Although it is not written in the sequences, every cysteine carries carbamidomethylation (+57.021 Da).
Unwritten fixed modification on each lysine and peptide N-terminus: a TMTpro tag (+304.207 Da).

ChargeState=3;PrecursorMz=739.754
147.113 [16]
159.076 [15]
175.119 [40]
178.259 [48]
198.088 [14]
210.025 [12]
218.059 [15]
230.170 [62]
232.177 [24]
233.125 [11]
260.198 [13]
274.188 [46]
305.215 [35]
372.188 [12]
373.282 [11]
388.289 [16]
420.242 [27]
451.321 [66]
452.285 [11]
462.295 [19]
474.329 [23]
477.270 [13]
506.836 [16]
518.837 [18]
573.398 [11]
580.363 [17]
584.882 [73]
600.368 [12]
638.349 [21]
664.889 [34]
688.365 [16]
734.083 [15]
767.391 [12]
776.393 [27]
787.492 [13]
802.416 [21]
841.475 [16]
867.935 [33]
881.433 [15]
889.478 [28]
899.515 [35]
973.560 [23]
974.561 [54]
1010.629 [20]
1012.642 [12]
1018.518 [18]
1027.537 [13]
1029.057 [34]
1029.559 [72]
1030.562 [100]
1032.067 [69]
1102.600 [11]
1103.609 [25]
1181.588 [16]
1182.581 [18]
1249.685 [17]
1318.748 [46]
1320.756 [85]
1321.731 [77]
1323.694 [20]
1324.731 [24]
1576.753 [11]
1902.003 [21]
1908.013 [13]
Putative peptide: DAKLYEIGAGTSEVR [almost certain]
Calculated mass: 2216.2298 Da; Explained intensity: 21%; Backbone bonds with an ion: 8 of 14; Source protein: Isovaleryl-CoA dehydrogenase, mitochondrial (Ivd, Q9JHI5); Position in protein: 397-411; Organism: Mus musculus; Neutral mass: 2216.240 Da; Residues whose order the peaks leave open: A2-K3, G8-E13
Marked peaks: 175.12 is y1; 274.19 is y2; 305.22 is cleaved tag; 420.24 is b1; 462.30 is b3++; 518.84 is b4++; 600.37 is b5++; 664.89 is b6++; 734.08 is p-NH3+++; 776.39 is y8; 889.48 is y9; 899.52 is y14++; 1018.52 is y10; 1181.59 is y11

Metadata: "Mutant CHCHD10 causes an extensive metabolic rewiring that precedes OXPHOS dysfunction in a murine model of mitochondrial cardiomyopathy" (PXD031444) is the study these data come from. Sample origin: Mus musculus. Recorded for this sample: material: heart. enzyme=trypsin. Run on Orbitrap Fusion Lumos, fragmented with HCD.